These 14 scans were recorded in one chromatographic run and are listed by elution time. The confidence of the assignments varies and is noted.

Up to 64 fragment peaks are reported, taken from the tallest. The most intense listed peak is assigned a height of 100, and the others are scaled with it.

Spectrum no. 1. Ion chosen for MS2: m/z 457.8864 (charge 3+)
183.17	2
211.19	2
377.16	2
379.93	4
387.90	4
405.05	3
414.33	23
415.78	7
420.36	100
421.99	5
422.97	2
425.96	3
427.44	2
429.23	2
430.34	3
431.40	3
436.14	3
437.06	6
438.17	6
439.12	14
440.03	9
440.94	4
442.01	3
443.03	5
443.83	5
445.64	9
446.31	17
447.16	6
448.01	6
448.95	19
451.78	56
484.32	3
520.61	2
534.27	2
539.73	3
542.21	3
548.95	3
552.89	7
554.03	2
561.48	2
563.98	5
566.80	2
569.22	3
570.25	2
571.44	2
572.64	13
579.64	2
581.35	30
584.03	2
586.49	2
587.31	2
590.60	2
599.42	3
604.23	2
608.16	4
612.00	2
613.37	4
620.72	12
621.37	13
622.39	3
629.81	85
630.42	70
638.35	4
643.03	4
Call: IPGHHTC[Carbamidomethyl]YTASK
Probability correct: 0.99
Modified residues: carbamidomethylation on C7 | Explained intensity: 47% | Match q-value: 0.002 | Specificity: one end was not made by the enzyme
Matched peaks: 183.17 = a2; 211.19 = b2; 420.36 = y11³⁺; 451.78 = parent-H2O³⁺; 542.21 = b5; 569.22 = y5; 581.35 = y10²⁺; 620.72 = y11-H2O²⁺; 629.81 = y11²⁺

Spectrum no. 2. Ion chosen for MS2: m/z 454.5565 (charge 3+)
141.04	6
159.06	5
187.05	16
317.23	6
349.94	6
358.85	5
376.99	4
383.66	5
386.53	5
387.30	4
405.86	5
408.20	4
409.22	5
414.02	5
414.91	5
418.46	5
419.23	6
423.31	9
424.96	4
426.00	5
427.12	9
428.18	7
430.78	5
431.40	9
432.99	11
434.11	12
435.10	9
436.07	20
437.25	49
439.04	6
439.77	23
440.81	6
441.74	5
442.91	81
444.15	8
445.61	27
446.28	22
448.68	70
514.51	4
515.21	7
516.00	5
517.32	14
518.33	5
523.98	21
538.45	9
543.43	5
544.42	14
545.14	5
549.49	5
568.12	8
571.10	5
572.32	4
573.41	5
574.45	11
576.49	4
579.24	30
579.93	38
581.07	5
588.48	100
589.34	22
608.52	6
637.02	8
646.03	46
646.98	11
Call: ADEQKGSEAEGLK
Probability correct: 0.99
Modified residues: none | Explained intensity: 36% | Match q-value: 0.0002 | Specificity: one end was not made by the enzyme
Matched peaks: 187.05 = b2; 317.23 = y3; 423.31 = b8²⁺; 427.12 = b4-NH3; 446.28 = y4; 448.68 = parent-H2O³⁺; 517.32 = y5; 518.33 = y5 isotope; 523.98 = y10²⁺; 588.48 = y11²⁺; 646.03 = y12²⁺

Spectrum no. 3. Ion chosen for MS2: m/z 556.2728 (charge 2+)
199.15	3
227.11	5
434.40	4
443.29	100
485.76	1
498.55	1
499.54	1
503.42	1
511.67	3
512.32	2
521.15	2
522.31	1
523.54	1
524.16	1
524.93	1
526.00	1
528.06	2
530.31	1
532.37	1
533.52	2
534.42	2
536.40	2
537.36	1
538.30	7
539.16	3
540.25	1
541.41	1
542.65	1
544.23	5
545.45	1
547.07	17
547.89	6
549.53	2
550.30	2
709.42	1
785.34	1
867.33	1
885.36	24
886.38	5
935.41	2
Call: LLPSANHSDSA
Probability correct: 0.90
Modified residues: none | Explained intensity: 71% | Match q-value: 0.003 | Specificity: one end was not made by the enzyme
Matched peaks: 199.15 = a2; 227.11 = b2; 443.29 = y9²⁺; 511.67 = b10²⁺; 547.07 = parent-H2O²⁺; 885.36 = y9; 886.38 = y9 isotope

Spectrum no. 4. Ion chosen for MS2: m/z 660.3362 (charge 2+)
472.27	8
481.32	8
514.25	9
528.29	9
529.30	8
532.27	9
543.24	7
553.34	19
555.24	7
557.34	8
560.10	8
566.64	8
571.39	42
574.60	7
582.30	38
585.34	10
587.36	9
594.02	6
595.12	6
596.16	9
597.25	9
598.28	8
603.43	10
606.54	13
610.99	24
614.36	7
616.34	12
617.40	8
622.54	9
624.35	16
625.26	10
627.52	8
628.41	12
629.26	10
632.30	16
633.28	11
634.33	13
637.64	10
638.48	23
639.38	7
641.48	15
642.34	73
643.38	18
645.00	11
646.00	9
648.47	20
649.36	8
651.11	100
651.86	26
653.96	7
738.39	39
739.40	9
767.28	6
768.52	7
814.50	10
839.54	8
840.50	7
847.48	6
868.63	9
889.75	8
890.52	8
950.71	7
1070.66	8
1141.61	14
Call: QVRVVGVTC[Carbamidomethyl]AAC[Carbamidomethyl]
Probability correct: 0.90
Modified residues: carbamidomethylation on C9 and carbamidomethylation on C12 | Explained intensity: 29% | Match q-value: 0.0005 | Specificity: one end was not made by the enzyme
Matched peaks: 481.32 = y4; 571.39 = b11²⁺; 582.30 = b5 or y5; 651.11 = parent-H2O²⁺; 738.39 = y7 or b7; 839.54 = b8; 1070.66 = b10; 1141.61 = b11

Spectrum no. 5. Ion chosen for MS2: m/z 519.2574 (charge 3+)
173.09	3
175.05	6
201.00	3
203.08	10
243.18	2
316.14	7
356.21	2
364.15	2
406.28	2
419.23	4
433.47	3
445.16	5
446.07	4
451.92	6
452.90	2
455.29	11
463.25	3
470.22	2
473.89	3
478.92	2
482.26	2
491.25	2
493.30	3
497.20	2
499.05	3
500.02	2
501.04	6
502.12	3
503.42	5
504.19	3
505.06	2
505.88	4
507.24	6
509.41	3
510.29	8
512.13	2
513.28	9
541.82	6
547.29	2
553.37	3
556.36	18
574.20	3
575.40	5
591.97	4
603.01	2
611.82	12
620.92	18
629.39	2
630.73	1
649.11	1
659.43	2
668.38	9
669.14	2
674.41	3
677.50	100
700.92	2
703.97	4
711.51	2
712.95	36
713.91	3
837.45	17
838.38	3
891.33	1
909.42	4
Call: MALETTPTSAFLHH
Probability correct: 0.99
Modified residues: none | Explained intensity: 61% | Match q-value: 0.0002 | Specificity: one end was not made by the enzyme
Matched peaks: 175.05 = a2; 203.08 = b2; 316.14 = b3; 445.16 = b4; 455.29 = y8²⁺; 505.88 = y9²⁺; 513.28 = parent-H2O³⁺; 553.37 = y4; 556.36 = y10²⁺; 611.82 = y11-H2O²⁺; 620.92 = y11²⁺; 668.38 = y12-H2O²⁺; 677.50 = y12²⁺; 712.95 = y13²⁺; 909.42 = y8

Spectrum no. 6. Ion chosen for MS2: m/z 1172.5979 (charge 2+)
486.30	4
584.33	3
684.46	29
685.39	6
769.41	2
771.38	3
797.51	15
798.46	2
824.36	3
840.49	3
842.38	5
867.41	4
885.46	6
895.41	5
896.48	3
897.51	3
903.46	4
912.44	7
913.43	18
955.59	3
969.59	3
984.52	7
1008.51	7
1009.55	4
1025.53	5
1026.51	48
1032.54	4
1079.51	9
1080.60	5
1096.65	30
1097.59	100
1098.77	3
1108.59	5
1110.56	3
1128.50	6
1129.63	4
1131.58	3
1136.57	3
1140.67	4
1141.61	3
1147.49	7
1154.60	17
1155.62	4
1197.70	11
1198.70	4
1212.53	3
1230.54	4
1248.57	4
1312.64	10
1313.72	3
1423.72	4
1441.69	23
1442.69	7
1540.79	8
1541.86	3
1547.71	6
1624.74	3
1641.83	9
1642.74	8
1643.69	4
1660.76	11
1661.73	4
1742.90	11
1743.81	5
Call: SN[Deamidated]GTQITTVEDTPSDIPTPTIR
Probability correct: 0.85
Alternatives: SNGTQ[Deamidated]ITTVEDTPSDIPTPTIR (confidence 0.05)
Modified residues: deamidation on N2 | Explained intensity: 47%
Matched peaks for the first candidate: 486.30 = y4; 584.33 = b6-H2O; 684.46 = y6; 797.51 = y7; 798.46 = y7 isotope; 885.46 = b9-H2O; 895.41 = y8-NH3; 896.48 = y8-NH3 isotope; 903.46 = b9; 912.44 = y8; 1032.54 = b10; 1079.51 = y10-NH3; 1080.60 = y10-NH3 isotope; 1096.65 = y10; 1147.49 = b11; 1197.70 = y11; 1198.70 = y11 isotope; 1230.54 = b12-H2O; 1248.57 = b12; 1312.64 = y12; 1313.72 = y12 isotope; 1423.72 = y13-H2O; 1441.69 = y13; 1442.69 = y13 isotope; 1540.79 = y14; 1541.86 = y14 isotope; 1547.71 = b15; 1624.74 = y15-NH3; 1641.83 = y15; 1660.76 = b16; 1661.73 = b16 isotope; 1742.90 = y16; 1743.81 = y16 isotope

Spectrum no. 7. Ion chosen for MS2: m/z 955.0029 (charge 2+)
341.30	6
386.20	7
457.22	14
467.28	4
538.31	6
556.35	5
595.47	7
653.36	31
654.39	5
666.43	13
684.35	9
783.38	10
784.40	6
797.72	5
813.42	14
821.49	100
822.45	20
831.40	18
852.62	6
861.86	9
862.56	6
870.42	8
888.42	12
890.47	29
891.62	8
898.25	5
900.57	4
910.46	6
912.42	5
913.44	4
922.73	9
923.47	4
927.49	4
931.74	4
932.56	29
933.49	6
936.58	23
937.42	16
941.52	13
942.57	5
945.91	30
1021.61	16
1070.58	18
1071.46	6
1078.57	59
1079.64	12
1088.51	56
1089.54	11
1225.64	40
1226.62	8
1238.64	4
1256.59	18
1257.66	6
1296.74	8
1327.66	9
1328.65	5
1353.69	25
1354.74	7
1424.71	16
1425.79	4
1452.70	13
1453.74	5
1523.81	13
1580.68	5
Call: SVQGLAGAFGAEPAPVAGPGR
Probability correct: 0.99
Modified residues: none | Explained intensity: 76% | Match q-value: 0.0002 | Specificity: one end was not made by the enzyme
Matched peaks: 386.20 = y4; 457.22 = y5; 467.28 = b5-H2O; 653.36 = y7; 654.39 = y7 isotope; 666.43 = b8-H2O; 684.35 = b8; 813.42 = b9-H2O; 821.49 = y9; 822.45 = y9 isotope; 831.40 = b9; 861.86 = y19²⁺; 870.42 = b10-H2O; 888.42 = b10; 932.56 = y10-H2O; 941.52 = b11-H2O; 945.91 = parent-H2O²⁺; 1021.61 = y11; 1070.58 = b12-H2O; 1078.57 = y12; 1079.64 = y12 isotope; 1088.51 = b12; 1089.54 = b12 isotope; 1225.64 = y13; 1226.62 = y13 isotope; 1238.64 = b14-H2O; 1256.59 = b14; 1257.66 = b14 isotope; 1296.74 = y14; 1353.69 = y15 or b15; 1424.71 = y16; 1425.79 = y16 isotope; 1452.70 = b16; 1453.74 = b16 isotope; 1523.81 = b17; 1580.68 = b18

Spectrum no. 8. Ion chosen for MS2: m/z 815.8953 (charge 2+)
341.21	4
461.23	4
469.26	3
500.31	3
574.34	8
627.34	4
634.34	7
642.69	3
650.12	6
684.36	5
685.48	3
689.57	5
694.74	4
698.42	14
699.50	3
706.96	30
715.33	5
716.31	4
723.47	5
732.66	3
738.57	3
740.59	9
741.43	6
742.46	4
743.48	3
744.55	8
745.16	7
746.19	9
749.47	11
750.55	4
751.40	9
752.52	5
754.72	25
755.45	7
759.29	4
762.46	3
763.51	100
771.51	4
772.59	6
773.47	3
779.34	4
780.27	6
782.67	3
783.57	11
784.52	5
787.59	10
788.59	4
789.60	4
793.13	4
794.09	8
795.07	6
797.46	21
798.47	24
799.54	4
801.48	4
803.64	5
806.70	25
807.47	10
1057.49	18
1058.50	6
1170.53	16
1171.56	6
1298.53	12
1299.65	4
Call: ANYSHAADNILQNLS
Probability correct: 0.99
Modified residues: none | Explained intensity: 44% | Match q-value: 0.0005 | Specificity: one end was not made by the enzyme
Matched peaks: 461.23 = y4; 574.34 = y5; 627.34 = b6-NH3; 706.96 = b13²⁺; 715.33 = b7; 723.47 = y13²⁺; 763.51 = b14²⁺; 783.57 = y7-H2O; 801.48 = y7; 806.70 = parent-H2O²⁺; 1057.49 = b10; 1170.53 = b11; 1171.56 = b11 isotope; 1298.53 = b12; 1299.65 = b12 isotope

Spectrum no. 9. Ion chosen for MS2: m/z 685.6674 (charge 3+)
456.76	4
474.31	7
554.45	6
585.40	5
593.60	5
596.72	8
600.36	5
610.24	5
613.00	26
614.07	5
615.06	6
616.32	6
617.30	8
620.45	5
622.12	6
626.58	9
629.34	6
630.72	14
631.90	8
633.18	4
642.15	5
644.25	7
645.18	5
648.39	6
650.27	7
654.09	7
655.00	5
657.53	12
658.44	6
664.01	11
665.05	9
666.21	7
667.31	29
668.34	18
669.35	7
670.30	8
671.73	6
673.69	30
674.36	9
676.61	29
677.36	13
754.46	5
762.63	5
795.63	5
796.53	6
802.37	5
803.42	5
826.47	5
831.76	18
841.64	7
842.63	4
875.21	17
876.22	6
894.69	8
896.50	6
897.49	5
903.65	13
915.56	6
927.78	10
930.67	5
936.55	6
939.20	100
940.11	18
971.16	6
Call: AVYAVAHGLHQLLGC[Carbamidomethyl]ASGAC[Carbamidomethyl]
Probability correct: 0.25
Alternatives: other (confidence 0.75)
Matched peaks: 626.58 = b19³⁺; 630.72 = b12²⁺; 831.76 = b16²⁺; 875.21 = b17²⁺; 894.69 = b18-H2O²⁺; 903.65 = b18²⁺; 939.20 = b19²⁺

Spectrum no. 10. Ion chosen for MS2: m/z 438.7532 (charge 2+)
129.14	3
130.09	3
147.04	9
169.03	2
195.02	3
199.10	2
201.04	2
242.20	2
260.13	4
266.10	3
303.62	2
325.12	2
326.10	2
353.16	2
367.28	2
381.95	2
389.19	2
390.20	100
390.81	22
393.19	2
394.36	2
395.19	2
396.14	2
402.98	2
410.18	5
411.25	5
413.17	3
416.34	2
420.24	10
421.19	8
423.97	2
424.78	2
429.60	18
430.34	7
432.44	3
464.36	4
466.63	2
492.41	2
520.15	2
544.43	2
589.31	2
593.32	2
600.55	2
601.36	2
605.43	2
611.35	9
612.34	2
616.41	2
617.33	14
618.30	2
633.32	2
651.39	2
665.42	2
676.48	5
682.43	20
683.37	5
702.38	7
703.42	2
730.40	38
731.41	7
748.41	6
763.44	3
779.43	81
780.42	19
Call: PPAFGFLK
Probability correct: 0.99
Modified residues: none | Explained intensity: 73% | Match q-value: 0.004 | Specificity: one end was not made by the enzyme
Matched peaks: 129.14 = y1-H2O; 130.09 = y1-NH3; 147.04 = y1; 195.02 = b2; 260.13 = y2; 266.10 = b3; 390.20 = y7²⁺ or y3-NH3; 413.17 = b4; 429.60 = parent-H2O²⁺; 464.36 = y4; 593.32 = y5-H2O; 611.35 = y5; 612.34 = y5 isotope; 617.33 = b6; 618.30 = b6 isotope; 682.43 = y6; 683.37 = y6 isotope; 702.38 = a7; 730.40 = b7; 731.41 = b7 isotope; 779.43 = y7; 780.42 = y7 isotope

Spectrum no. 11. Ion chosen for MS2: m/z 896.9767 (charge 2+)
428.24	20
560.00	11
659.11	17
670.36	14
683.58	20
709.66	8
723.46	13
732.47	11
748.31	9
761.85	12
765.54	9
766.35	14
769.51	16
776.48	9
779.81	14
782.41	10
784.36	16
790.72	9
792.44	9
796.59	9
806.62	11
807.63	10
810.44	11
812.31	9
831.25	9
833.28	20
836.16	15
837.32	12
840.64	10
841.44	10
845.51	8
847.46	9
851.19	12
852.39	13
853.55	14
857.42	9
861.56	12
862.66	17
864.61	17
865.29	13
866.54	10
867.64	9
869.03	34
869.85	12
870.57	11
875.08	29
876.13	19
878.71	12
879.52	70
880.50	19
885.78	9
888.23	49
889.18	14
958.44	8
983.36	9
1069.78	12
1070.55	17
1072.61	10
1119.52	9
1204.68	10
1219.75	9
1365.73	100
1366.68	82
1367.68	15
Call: GASLVPVVSFGENELFK
Probability correct: 0.90
Modified residues: none | Explained intensity: 31% | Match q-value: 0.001 | Specificity: one end was not made by the enzyme
Matched peaks: 428.24 = b5; 683.58 = y12²⁺; 723.46 = b8; 792.44 = b9-H2O; 810.44 = b9; 888.23 = parent-H2O²⁺; 983.36 = y8; 1070.55 = y9; 1365.73 = y12; 1366.68 = y12 isotope

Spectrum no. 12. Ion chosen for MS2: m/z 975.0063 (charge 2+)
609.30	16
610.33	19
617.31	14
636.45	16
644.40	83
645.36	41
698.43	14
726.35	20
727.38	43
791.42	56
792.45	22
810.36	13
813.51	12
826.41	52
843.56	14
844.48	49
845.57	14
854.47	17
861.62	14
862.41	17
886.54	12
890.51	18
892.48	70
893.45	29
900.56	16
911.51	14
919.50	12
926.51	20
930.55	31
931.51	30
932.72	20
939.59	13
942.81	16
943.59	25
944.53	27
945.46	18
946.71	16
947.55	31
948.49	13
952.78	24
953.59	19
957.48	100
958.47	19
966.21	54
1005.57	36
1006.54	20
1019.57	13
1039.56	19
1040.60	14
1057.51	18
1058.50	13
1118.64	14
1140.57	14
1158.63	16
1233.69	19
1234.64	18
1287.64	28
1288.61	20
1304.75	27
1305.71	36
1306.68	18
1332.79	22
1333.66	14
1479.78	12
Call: AGTAAC[Carbamidomethyl]IADLITFPLDTAK
Probability correct: 0.90
Modified residues: carbamidomethylation on C6 | Explained intensity: 47% | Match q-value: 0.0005 | Specificity: one end was not made by the enzyme
Matched peaks: 617.31 = a7; 644.40 = y6; 698.43 = b8-H2O; 791.42 = y7; 792.45 = y7 isotope; 892.48 = y8; 893.45 = y8 isotope; 926.51 = b10-H2O; 939.59 = y18²⁺; 944.53 = b10; 945.46 = b10 isotope; 966.21 = parent-H2O²⁺; 1005.57 = y9; 1006.54 = y9 isotope; 1039.56 = b11-H2O; 1040.60 = b11-H2O isotope; 1057.51 = b11; 1058.50 = b11 isotope; 1118.64 = y10; 1140.57 = b12-H2O; 1158.63 = b12; 1233.69 = y11; 1234.64 = y11 isotope; 1287.64 = b13-H2O; 1288.61 = b13-H2O isotope; 1304.75 = y12; 1305.71 = b13; 1306.68 = b13 isotope

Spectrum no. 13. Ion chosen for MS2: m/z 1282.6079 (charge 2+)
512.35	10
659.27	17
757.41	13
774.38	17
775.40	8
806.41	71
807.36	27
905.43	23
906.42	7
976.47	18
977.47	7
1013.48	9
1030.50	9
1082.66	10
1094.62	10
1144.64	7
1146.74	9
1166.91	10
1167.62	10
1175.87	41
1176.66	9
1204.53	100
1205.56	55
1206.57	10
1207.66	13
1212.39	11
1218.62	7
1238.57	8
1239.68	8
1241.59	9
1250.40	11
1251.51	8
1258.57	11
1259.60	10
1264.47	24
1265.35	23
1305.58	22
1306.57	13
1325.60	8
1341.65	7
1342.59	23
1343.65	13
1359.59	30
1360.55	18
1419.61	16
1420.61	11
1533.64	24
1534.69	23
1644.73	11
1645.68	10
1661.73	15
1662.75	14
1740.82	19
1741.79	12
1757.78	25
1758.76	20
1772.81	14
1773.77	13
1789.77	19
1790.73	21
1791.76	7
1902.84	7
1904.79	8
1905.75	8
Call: NVWFNIQQNNTPMAVFFDYSK with an M+1 precursor
Probability correct: 0.90
Modified residues: none | Explained intensity: 83% | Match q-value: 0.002
Matched peaks: 512.35 = y4; 659.27 = y5; 757.41 = b6-NH3; 774.38 = b6; 775.40 = b6 isotope; 806.41 = y6; 807.36 = y6 isotope; 905.43 = y7; 906.42 = y7 isotope; 976.47 = y8; 977.47 = y8 isotope; 1013.48 = b8-NH3; 1030.50 = b8; 1082.66 = y18²⁺; 1144.64 = b9; 1175.87 = y19²⁺; 1204.53 = y10; 1205.56 = y10 isotope; 1241.59 = b10-NH3; 1258.57 = b10; 1259.60 = b10 isotope; 1305.58 = y11; 1306.57 = y11 isotope; 1341.65 = b11-H2O; 1342.59 = b11-NH3; 1343.65 = b11-NH3 isotope; 1359.59 = b11; 1360.55 = b11 isotope; 1419.61 = y12; 1420.61 = y12 isotope; 1533.64 = y13; 1534.69 = y13 isotope; 1644.73 = y14-NH3; 1645.68 = y14-NH3 isotope; 1661.73 = y14; 1662.75 = y14 isotope; 1740.82 = b15-NH3; 1741.79 = b15-NH3 isotope; 1757.78 = b15; 1758.76 = b15 isotope; 1772.81 = y15-NH3; 1773.77 = y15-NH3 isotope; 1789.77 = y15; 1790.73 = y15 isotope; 1902.84 = y16; 1904.79 = b16; 1905.75 = b16 isotope

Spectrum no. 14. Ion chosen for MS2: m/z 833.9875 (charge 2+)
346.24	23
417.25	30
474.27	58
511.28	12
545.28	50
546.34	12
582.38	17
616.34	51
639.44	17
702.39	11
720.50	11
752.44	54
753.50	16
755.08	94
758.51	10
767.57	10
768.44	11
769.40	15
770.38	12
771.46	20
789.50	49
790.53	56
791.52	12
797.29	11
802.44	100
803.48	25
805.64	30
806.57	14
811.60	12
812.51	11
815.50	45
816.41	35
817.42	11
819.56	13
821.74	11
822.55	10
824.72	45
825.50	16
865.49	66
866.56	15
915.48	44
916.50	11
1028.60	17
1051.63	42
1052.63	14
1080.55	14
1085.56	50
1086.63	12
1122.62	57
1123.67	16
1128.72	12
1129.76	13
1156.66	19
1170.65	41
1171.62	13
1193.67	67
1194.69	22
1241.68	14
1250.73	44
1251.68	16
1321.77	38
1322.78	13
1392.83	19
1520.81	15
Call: ALAAALAGILWAAGAAQK
Probability correct: 0.99
Modified residues: none | Explained intensity: 63% | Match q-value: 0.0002 | Specificity: one end was not made by the enzyme
Matched peaks: 346.24 = y3; 417.25 = y4; 474.27 = y5; 511.28 = b6; 545.28 = y6; 546.34 = y6 isotope; 582.38 = b7; 616.34 = y7; 639.44 = b8; 752.44 = b9; 753.50 = b9 isotope; 802.44 = y8; 803.48 = y8 isotope; 824.72 = parent-H2O²⁺; 865.49 = b10; 866.56 = b10 isotope; 915.48 = y9; 916.50 = y9 isotope; 1028.60 = y10; 1051.63 = b11; 1052.63 = b11 isotope; 1085.56 = y11; 1086.63 = y11 isotope; 1122.62 = b12; 1123.67 = b12 isotope; 1156.66 = y12; 1193.67 = b13; 1194.69 = b13 isotope; 1250.73 = b14; 1251.68 = b14 isotope; 1321.77 = b15; 1322.78 = b15 isotope; 1392.83 = b16; 1520.81 = b17

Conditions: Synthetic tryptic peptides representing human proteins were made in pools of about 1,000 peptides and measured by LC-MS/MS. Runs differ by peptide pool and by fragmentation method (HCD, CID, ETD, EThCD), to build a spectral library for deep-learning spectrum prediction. MS instrument: Orbitrap Fusion ETD | fragmentation: CID. MS2 resolution: low (0.5 m/z tolerance). The sample consists of synthetic peptides.